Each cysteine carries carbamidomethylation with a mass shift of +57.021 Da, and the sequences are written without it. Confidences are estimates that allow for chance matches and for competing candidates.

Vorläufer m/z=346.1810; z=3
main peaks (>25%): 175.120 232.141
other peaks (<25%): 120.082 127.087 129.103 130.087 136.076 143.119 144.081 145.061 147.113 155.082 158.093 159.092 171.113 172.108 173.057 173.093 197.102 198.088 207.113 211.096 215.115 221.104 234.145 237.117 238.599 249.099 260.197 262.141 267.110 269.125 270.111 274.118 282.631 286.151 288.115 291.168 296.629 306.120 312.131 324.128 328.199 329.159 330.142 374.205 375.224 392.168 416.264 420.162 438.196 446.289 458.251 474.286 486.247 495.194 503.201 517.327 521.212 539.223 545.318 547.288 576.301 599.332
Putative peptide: KWGGGIM[+15.9949]GSK
ID confidence: 0.99
Elemental formula: C45H73N13O13S; Mass error: +3.9 ppm; Matched intensity: 20%; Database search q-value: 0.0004; Observed mass: 1035.521 Da; Residues the ladder does not order: K1-W2
Assigned peaks: 158.09 -> b2^2+, 129.10 -> y1-H2O, 215.12 -> b4^2+, 147.11 -> y1, 130.09 -> y1-NH3, 374.21 -> y4-CH4SO, 486.25 -> b5, 438.20 -> y4, 291.17 -> y3, 234.15 -> y2, 599.33 -> b6, 159.09 -> W immonium, 458.25 -> a5

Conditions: Sample: Arabidopsis thaliana. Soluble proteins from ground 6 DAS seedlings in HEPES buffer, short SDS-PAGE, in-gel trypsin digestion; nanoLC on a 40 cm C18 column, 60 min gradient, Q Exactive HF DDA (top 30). The protease here was trypsin.